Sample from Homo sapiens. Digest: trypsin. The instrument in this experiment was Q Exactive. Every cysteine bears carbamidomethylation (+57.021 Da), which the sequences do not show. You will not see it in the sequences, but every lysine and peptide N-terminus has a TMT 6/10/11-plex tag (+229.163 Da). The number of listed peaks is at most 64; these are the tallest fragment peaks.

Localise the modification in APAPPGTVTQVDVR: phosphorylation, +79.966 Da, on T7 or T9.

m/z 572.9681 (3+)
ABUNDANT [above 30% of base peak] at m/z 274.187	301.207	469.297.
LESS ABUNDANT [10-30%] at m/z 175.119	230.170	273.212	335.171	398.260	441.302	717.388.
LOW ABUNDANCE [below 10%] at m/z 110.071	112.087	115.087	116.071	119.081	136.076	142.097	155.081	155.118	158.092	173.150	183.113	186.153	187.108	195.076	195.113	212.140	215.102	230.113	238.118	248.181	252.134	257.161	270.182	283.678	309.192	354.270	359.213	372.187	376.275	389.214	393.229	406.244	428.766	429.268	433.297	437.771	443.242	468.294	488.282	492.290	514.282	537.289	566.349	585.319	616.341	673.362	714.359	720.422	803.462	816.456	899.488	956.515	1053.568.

T7 carries the modification: APAPPGT(ph)VTQVDVR. Putting the modification on T7 matches y6 at 717.388 and y7 at 816.456; putting it on T9 does not.

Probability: 99%
Fragment ions: {"y1": 175.119, "y2": 274.187, "y3": 389.214, "y3²⁺": 195.113, "y4": 488.282, "y5": 616.341, "y6": 717.388, "y7": 816.456, "b1": 301.207, "b2": 398.260, "b3": 469.297, "b4": 566.349, "b6": 720.422, "y1-NH3": 158.092, "y2-NH3": 257.161, "y3-NH3": 372.187, "y8-H3PO4": 899.488, "y9-H3PO4": 956.515, "y10-H3PO4": 1053.568, "b7-H3PO4": 803.462, "a1": 273.212, "a3": 441.302, "int. PG": 155.081, "int. VD-CO": 187.108, "int. VD": 215.102, "int. TQ": 230.113, "int. PPG": 252.134, "R-NH3 immonium": 112.087, "cleaved tag": 230.170}